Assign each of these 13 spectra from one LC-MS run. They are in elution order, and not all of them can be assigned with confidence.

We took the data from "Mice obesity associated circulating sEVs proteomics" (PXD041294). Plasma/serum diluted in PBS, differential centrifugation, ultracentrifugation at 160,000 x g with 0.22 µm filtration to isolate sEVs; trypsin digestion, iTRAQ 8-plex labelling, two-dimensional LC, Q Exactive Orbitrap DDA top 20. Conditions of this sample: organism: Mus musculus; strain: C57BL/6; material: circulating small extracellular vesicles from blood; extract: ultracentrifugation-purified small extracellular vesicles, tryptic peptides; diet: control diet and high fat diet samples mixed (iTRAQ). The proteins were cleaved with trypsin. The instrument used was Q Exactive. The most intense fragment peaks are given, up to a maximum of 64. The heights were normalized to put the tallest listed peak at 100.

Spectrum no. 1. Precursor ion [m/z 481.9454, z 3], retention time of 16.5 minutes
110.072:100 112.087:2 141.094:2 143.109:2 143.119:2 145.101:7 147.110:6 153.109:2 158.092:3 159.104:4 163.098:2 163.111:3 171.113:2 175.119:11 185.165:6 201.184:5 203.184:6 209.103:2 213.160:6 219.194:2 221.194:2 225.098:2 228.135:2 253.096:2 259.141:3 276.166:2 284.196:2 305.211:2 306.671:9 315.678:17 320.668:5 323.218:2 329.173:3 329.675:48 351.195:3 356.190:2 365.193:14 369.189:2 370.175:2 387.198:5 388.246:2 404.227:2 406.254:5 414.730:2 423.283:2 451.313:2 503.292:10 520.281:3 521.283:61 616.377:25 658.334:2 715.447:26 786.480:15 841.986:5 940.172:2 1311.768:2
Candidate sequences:
1. [+304.2054]-TDHAVLVQTR, 99%
Error: -0.3 ppm
Specificity: one end was not made by the enzyme
Residues the ladder does not order: none
Fragment matches: 110.072 [immonium H], 112.087 [immonium R-NH3], 143.119 [int AV-CO], 158.092 [y1-NH3], 171.113 [int AV], 175.119 [y1], 185.165 [int VL-CO], 209.103 [int HA], 213.160 [int VL], 228.135 [int VQ], 259.141 [y2-NH3], 276.166 [y2], 284.196 [int AVL], 305.211 [intact tag], 320.668 [b3-H2O^2], 329.675 [b3^2], 356.190 [b4-H2O^2], 365.193 [b4^2], 387.198 [y3-NH3], 404.227 [y3], 406.254 [b1], 414.730 [b5^2], 503.292 [y4], 521.283 [b2], 616.377 [y5], 658.334 [b3], 715.447 [y6], 786.480 [y7]

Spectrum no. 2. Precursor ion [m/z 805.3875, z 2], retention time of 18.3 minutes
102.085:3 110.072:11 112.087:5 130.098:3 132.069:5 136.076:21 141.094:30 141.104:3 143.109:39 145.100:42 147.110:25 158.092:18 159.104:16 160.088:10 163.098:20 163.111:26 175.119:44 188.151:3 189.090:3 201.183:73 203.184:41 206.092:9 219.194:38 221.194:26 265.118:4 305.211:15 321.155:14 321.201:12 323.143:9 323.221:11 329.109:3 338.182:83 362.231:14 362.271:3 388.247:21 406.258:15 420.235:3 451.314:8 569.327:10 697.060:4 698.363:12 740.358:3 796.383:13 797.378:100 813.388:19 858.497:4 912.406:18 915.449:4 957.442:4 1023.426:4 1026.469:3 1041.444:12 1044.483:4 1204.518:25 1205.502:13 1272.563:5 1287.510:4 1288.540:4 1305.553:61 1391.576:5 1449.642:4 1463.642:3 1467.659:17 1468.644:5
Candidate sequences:
1. [+304.2054]-TYEN[+0.9840]GSSVEYR, 99%
Error: +1.9 ppm
Residues the ladder does not order: V8-E9
Fragment matches: 112.087 [immonium R-NH3], 136.076 [immonium Y], 158.092 [y1-NH3], 175.119 [y1], 305.211 [intact tag], 321.155 [y2-NH3], 338.182 [y2], 406.258 [b1], 569.327 [b2], 698.363 [b3], 740.358 [y6], 796.383 [p-H2O^2], 797.378 [y7], 813.388 [b4], 912.406 [y8], 957.442 [b6], 1023.426 [y9-H2O], 1026.469 [b7-H2O], 1041.444 [y9], 1044.483 [b7], 1204.518 [y10]

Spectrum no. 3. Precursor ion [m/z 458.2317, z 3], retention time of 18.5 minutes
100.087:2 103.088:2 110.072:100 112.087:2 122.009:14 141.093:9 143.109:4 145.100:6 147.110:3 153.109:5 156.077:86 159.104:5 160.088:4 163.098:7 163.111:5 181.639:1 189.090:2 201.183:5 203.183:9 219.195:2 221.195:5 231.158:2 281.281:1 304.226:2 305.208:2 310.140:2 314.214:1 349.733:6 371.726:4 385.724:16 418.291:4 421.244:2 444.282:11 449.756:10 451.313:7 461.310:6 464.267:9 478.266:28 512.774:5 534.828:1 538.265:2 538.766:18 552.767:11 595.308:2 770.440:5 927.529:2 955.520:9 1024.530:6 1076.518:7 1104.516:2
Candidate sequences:
1. [+304.2054]-RPPDAGGC[+45.9877]LH, 60%
Fragment matches: 110.072 [immonium H], 112.087 [immonium R-NH3], 156.077 [y1], 231.158 [b1^2], 305.208 [intact tag], 310.140 [int PPD], 385.724 [b4^2], 421.244 [b5^2], 449.756 [b6^2], 461.310 [b1], 478.266 [b7^2], 552.767 [b8^2], 770.440 [b4], 927.529 [a7], 955.520 [b7], 1076.518 [a8], 1104.516 [b8]

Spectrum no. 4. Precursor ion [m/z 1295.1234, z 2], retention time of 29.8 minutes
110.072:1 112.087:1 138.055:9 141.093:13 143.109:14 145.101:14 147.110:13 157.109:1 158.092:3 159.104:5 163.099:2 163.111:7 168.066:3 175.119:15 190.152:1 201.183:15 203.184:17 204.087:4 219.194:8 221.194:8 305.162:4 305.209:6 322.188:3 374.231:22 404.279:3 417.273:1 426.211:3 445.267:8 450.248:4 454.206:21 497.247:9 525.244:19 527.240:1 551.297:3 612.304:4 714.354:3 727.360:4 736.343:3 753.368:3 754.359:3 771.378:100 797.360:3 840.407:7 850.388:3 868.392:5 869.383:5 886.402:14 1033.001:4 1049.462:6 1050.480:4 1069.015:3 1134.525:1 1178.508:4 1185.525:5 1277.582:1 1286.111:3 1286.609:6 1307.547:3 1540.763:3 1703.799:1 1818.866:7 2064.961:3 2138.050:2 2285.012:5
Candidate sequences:
1. [+304.2054]-C[+45.9877]APNNK[+304.2054]EEYN[+0.9840]GYTGAFR, 90%
Fragment matches: 112.087 [immonium R-NH3], 157.109 [y1-H2O], 158.092 [y1-NH3], 175.119 [y1], 305.162 [y2-NH3], 322.188 [y2], 426.211 [a1], 450.248 [y4], 454.206 [b1], 497.247 [a2], 525.244 [b2], 551.297 [y5], 714.354 [y6], 736.343 [b4], 753.368 [y7-H2O], 754.359 [y7-NH3], 771.378 [y7], 850.388 [b5], 868.392 [y8-H2O], 869.383 [y8-NH3], 886.402 [y8], 1033.001 [y15^2], 1049.462 [y9], 1134.525 [b15^2], 1178.508 [y10], 1286.111 [p-H2O^2], 1286.609 [p-NH3^2], 1307.547 [y11], 1540.763 [b8], 1818.866 [b10], 2064.961 [y15]

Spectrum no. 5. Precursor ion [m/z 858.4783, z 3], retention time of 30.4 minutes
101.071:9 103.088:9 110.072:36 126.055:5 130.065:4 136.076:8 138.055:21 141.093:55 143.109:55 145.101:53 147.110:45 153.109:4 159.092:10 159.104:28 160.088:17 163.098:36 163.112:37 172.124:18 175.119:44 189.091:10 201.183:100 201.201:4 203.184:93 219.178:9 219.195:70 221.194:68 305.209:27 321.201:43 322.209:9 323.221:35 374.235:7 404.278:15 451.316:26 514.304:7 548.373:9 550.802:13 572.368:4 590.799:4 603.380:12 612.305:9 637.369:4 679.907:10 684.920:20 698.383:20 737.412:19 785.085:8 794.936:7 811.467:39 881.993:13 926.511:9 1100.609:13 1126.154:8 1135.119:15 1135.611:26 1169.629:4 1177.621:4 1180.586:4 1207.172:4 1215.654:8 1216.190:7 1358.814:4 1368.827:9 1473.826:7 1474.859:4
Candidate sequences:
1. [+304.2054]-C[+45.9877]K[+304.2054]VN[+0.9840]N[+0.9840]K[+304.2054]DLPSPIER, 85%
Fragment matches: 175.119 [y1], 514.304 [y4], 550.802 [b4^2], 679.907 [y9^2], 698.383 [y6], 737.412 [y10^2], 794.936 [y11^2], 811.467 [y7], 881.993 [b7^2], 926.511 [y8], 1100.609 [b4], 1215.654 [b5], 1358.814 [y9], 1473.826 [y10]

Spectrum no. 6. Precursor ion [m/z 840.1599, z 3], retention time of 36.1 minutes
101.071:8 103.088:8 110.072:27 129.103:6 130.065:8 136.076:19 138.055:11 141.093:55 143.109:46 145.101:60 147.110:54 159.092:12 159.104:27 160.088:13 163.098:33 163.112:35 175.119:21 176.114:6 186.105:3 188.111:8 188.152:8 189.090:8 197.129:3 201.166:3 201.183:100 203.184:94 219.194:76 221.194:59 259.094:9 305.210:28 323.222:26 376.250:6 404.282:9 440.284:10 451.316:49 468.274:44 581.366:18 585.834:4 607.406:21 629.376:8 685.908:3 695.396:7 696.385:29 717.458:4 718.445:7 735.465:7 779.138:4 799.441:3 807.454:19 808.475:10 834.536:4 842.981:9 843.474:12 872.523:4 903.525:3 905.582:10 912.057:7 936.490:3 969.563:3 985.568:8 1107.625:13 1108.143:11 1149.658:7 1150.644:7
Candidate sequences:
1. [+304.2054]-YIN[+0.9840]K[+304.2054]EIQN[+0.9840]AVQGVK[+304.2054], 85%
2. [+304.2054]-YIN[+0.9840]K[+304.2054]EIQ[+0.9840]NAVQGVK[+304.2054], 10%
Error: +0.3 ppm
Residues the ladder does not order: K4-E5, Q7-N8, G12-V13
Fragment matches for the first candidate: 101.071 [immonium Q], 136.076 [immonium Y], 440.284 [a1], 451.316 [y1], 468.274 [b1], 581.366 [b2], 607.406 [y3], 629.376 [b5^2], 685.908 [b6^2], 696.385 [b3], 717.458 [y4-H2O], 718.445 [y4-NH3], 735.465 [y4], 807.454 [b8^2], 834.536 [y5], 842.981 [b9^2], 903.525 [y11-NH3^2], 905.582 [y6], 912.057 [y11^2], 969.563 [y12^2]

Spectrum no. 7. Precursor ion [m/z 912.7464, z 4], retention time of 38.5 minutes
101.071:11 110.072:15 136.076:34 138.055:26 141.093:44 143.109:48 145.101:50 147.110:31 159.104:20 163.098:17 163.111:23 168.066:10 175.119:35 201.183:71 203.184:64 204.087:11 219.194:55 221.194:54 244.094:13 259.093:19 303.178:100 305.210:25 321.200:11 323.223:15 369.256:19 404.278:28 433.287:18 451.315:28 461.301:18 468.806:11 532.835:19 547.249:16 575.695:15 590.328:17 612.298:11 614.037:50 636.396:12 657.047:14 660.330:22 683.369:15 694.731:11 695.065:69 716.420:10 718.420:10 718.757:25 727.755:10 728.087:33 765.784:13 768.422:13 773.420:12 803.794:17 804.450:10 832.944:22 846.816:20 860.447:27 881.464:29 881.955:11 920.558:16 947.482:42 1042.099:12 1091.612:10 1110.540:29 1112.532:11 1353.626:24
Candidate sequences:
1. [+304.2054]-K[+304.2054]QAQVK[+304.2054]EN[+0.9840]ENVINEYSSILEDQR, 85%
2. [+304.2054]-K[+304.2054]QAQVK[+304.2054]ENEN[+0.9840]VINEYSSILEDQR, 10%
Error: -0.2 ppm
Residues the ladder does not order: V5-E7, E20-D21
Fragment matches for the first candidate: 101.071 [immonium Q], 136.076 [immonium Y], 175.119 [y1], 244.094 [int EN], 303.178 [y2], 305.210 [intact tag], 369.256 [b1^2], 433.287 [b2^2], 468.806 [b3^2], 532.835 [b4^2], 547.249 [y4], 575.695 [b7^3], 614.037 [b8^3], 657.047 [b9^3], 660.330 [y5], 695.065 [b10^3], 728.087 [b11^3], 765.784 [b12^3], 773.420 [y6], 803.794 [b13^3], 846.816 [b14^3], 860.447 [y7], 920.558 [b8^2], 947.482 [y8], 1042.099 [b10^2], 1091.612 [b11^2], 1110.540 [y9], 1353.626 [y11]

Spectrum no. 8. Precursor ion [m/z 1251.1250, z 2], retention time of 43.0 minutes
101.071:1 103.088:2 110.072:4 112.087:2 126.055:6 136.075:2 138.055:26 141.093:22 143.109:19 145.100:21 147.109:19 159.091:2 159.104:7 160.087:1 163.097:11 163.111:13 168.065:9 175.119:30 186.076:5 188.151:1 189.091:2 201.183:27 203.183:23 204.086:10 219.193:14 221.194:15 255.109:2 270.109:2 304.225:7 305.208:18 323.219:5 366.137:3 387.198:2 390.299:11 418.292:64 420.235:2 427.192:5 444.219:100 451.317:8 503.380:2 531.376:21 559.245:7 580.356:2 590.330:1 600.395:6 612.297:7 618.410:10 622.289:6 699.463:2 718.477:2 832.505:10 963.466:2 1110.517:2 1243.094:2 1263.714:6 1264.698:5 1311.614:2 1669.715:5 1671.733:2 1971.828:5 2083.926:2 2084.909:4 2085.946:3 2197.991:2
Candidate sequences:
1. [+304.2054]-LISVDTEQSNFYLQN[+0.9840]GPDR, 99%
Error: -1.4 ppm
Residues the ladder does not order: V4-D5, T6-Q8, S9-N10, Y12-Q14, P17-D18
Fragment matches: 101.071 [immonium Q], 112.087 [immonium R-NH3], 136.075 [immonium Y], 175.119 [y1], 270.109 [int N[+0.9840]GP], 387.198 [y3], 390.299 [a1], 418.292 [b1], 427.192 [y4-NH3], 444.219 [y4], 503.380 [a2], 531.376 [b2], 559.245 [y5], 600.395 [b3-H2O], 618.410 [b3], 699.463 [b4-H2O], 832.505 [b5], 963.466 [y8], 1110.517 [y9], 1311.614 [y11], 1669.715 [y14], 2083.926 [y18]

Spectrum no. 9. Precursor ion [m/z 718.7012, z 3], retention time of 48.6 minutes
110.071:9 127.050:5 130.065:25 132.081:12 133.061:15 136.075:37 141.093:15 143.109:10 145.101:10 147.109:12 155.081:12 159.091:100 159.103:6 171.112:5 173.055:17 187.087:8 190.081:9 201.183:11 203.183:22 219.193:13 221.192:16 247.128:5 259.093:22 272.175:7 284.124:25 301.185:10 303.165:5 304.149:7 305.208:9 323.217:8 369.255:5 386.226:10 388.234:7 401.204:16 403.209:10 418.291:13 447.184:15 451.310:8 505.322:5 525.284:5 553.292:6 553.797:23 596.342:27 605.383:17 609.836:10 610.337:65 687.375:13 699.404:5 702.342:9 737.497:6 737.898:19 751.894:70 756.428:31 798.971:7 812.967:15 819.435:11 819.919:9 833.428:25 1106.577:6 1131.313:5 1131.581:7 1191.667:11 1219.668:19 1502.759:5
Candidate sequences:
1. [+304.2054]-K[+304.2054]YC[+45.9877]GLPGEYWLGN, 90%
Fragment matches: 133.061 [y1], 136.075 [immonium Y], 155.081 [int PG], 159.091 [immonium W], 171.112 [int GL], 173.055 [y2-NH3], 190.081 [y2], 284.124 [int PGE], 303.165 [y3], 305.208 [intact tag], 369.255 [b1^2], 447.184 [int PGEY], 525.284 [b3^2], 553.797 [b4^2], 610.337 [b5^2], 687.375 [b7^2], 737.497 [b1], 751.894 [b8^2], 833.428 [b9^2], 1106.577 [b4], 1191.667 [a5], 1219.668 [b5], 1502.759 [b8]

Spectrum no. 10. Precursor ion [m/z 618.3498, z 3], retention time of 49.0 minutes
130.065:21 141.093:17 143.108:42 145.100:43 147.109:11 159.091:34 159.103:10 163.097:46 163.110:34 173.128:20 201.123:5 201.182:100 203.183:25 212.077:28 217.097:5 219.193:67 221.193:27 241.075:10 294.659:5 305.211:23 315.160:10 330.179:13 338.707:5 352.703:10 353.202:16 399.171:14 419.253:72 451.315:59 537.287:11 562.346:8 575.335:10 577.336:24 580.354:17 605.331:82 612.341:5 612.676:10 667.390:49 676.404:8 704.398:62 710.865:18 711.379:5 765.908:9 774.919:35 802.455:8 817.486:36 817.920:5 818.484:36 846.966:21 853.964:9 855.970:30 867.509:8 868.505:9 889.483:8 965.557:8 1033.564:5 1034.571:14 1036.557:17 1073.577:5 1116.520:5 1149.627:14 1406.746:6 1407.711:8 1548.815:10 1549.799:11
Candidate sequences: no peptide assigned

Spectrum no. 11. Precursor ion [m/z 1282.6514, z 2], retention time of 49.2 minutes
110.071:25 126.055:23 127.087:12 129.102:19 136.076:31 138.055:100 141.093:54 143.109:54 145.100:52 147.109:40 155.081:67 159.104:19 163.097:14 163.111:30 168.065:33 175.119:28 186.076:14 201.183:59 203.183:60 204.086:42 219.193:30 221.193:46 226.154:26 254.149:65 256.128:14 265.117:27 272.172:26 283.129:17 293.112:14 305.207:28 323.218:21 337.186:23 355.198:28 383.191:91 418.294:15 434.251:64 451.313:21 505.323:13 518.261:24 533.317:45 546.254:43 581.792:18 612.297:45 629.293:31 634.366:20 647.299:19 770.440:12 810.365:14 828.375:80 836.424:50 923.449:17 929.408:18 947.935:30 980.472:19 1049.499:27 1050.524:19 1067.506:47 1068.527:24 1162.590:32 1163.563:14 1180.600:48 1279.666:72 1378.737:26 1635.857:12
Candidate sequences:
1. [+304.2054]-EVTSDSGSIVVSGLTPGVEYTY, 99%
Error: +1.3 ppm
Specificity: one end was not made by the enzyme
Residues the ladder does not order: S4-D5, S12-L14, P16-Y20, T21-Y22
Fragment matches: 136.076 [immonium Y], 254.149 [int PGV], 256.128 [int TPG], 265.117 [y2-H2O], 283.129 [y2], 383.191 [int PGVE], 434.251 [b1], 505.323 [a2], 533.317 [b2], 546.254 [int PGVEY], 634.366 [b3], 647.299 [int PGVEYT], 810.365 [y7-H2O], 828.375 [y7], 836.424 [b5], 923.449 [b6], 929.408 [y8], 980.472 [b7], 1049.499 [b8-H2O], 1067.506 [b8], 1162.590 [b9-H2O], 1180.600 [b9], 1279.666 [b10], 1378.737 [b11], 1635.857 [b14]

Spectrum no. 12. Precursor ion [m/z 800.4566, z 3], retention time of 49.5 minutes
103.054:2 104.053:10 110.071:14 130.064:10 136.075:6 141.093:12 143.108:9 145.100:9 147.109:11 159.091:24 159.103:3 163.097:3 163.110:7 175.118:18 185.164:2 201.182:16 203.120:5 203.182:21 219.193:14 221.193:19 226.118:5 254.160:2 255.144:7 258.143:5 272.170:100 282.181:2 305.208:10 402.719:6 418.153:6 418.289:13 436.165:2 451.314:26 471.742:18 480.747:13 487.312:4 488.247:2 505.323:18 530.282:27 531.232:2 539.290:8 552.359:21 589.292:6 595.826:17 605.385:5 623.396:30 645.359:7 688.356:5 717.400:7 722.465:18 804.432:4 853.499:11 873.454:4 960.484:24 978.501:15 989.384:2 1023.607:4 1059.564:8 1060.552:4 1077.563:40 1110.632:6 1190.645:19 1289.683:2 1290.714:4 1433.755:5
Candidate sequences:
1. [+304.2054]-LSPDSSSVIVSGLMVATK[+304.2054], 99%
Error: -5.1 ppm
Specificity: one end was not made by the enzyme
Residues the ladder does not order: P3-D4
Fragment matches: 104.053 [immonium M], 258.143 [int SGL], 305.208 [intact tag], 418.289 [b1], 451.314 [y1], 487.312 [b2-H2O], 505.323 [b2], 552.359 [y2], 605.385 [y3-H2O], 623.396 [y3], 717.400 [b4], 722.465 [y4], 804.432 [b5], 853.499 [y5], 873.454 [b6-H2O], 960.484 [b7-H2O], 978.501 [b7], 1023.607 [y7], 1077.563 [b8], 1110.632 [y8], 1190.645 [b9], 1433.755 [b12]

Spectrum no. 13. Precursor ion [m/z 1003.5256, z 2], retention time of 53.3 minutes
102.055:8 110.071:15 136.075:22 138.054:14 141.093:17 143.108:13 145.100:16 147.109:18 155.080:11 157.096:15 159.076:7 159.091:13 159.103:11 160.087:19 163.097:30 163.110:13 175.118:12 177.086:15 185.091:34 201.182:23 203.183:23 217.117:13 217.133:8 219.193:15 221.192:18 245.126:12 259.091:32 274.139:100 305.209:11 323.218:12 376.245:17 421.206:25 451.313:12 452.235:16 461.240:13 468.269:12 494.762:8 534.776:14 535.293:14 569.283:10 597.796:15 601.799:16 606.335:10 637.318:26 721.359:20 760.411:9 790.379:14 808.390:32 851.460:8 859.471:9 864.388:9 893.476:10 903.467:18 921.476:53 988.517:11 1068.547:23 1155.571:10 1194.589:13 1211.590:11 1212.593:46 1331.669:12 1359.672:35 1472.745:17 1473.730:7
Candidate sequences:
1. [+304.2054]-TEADSIFSGFLIFPSA, 99%
Error: +0.8 ppm
Specificity: one end was not made by the enzyme
Residues the ladder does not order: T1-E2, S15-A16
Fragment matches: 102.055 [immonium E], 157.096 [int PS-CO], 159.076 [y2-H2O], 177.086 [y2], 185.091 [int PS], 217.133 [int FP-CO], 245.126 [int FP], 274.139 [y3], 305.209 [intact tag], 421.206 [y4], 535.293 [b2], 606.335 [b3], 721.359 [b4], 790.379 [b5-H2O], 808.390 [b5], 851.460 [y8], 893.476 [a6], 903.467 [b6-H2O], 921.476 [b6], 1068.547 [b7], 1155.571 [b8], 1194.589 [b9-H2O], 1212.593 [b9], 1331.669 [a10], 1359.672 [b10], 1472.745 [b11]